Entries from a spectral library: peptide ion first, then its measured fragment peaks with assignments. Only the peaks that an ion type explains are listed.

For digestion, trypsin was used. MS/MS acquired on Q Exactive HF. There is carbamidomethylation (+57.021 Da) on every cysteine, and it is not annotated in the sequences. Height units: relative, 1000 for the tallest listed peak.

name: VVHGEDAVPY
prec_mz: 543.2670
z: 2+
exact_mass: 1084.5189
mz_array: [110.071,136.076,171.148,182.081,187.071,195.088,237.134,279.133,302.098,306.120,318.191,324.129,336.202,373.135,393.223,423.197,439.156,522.269,637.293,680.335,690.317,708.330,779.403,807.400]
intensity_array: [132,25,15,29,12,32,19,1000,13,13,24,37,137,15,33,13,68,38,122,80,18,291,37,67]
ion: ["immonium H","immonium Y","a2","y1","int. GE","int. HG","int. VH","y2","int. GED","int. HGE-18","b3-18","int. HGE","b3","int. GEDA","b4","int. VHGE","int. HGED","b5","b6","a7","b7-18","b7","a8","b8"]
Chance of being right: 99%

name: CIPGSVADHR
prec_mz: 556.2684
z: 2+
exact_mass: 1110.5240
mz_array: [86.097,110.071,127.087,133.043,155.081,175.119,224.104,242.113,246.127,253.093,274.120,295.149,312.177,371.184,419.712,498.237,527.245,547.263,597.312,684.337,741.363,820.401,838.417]
intensity_array: [153,30,34,108,49,139,14,44,1000,12,103,15,542,13,132,40,47,56,15,48,104,89,357]
ion: ["immonium L/I","immonium H","int. PG-28","a1","int. PG","y1","int. PGS-18","int. PGS","a2","int. DH","b2","y2-17","y2","y7^2","y8^2","y4","int. PGSVAD","parent-18^2","y5","y6","y7","y8-18","y8"]
Chance of being right: 99%

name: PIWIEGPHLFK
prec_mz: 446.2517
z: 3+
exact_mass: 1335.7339
mz_array: [102.055,110.071,120.081,129.102,130.086,147.112,159.091,183.149,211.144,235.119,251.150,272.175,292.139,294.180,300.171,397.222,405.223,407.265,421.182,544.326,555.296,641.377,698.398,809.432,827.438,940.523]
intensity_array: [67,130,240,237,153,172,519,1000,189,96,58,589,91,96,162,74,113,64,76,52,44,70,160,110,213,188]
ion: ["immonium E","immonium H","immonium F","y1-18","y1-17","y1","immonium W","a2","b2","int. PH","int. HL","int. IW-28","int. GPH","y2","int. IW","b3","y7-18^2","y3","int. EGPH","y4","y9-17^2","y5","y6","y7-18","y7","y8"]
Chance of being right: 99%

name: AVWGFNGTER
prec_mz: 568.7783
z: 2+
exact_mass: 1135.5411
mz_array: [84.045,87.056,102.055,120.081,143.118,158.092,159.091,171.112,175.119,244.107,414.210,462.230,475.211,559.245,576.272,723.339,763.339,780.362,966.440]
intensity_array: [60,34,42,257,570,44,1000,302,266,82,42,113,102,43,200,213,55,578,241]
ion: ["immonium E-18","immonium N","immonium E","immonium F","a2","y1-17","immonium W","b2","y1","int. WG","b4","y4","y8-17^2","y5-17","y5","y6","y7-17","y7","y8"]
Chance of being right: 99%

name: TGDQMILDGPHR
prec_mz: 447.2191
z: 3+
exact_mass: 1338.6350
mz_array: [101.071,104.053,110.072,131.082,159.076,173.056,175.119,201.123,205.119,217.136,229.118,233.629,244.093,245.131,260.106,274.102,295.149,301.114,312.177,347.685,384.151,402.161,409.232,432.152,449.224,466.252,515.191,533.202,564.254,581.279,676.352,694.361,807.447,938.483]
intensity_array: [173,138,76,192,189,81,390,51,61,167,53,167,253,55,43,117,40,161,98,60,46,134,117,38,74,1000,48,84,40,413,56,429,168,68]
ion: ["immonium Q","immonium M","immonium H","a2","b2","int. GD","y1","int. LD-28","y3^2","int. MI-28","int. LD","y4^2","int. DQ","int. MI","int. QM","b3","y2-17","int. GDQ","y2","y6^2","b4-18","b4","y3","int. GDQM","y4-17","y4","b5-18","b5","y5-17","y5","y6-18","y6","y7","y8"]
Chance of being right: 99%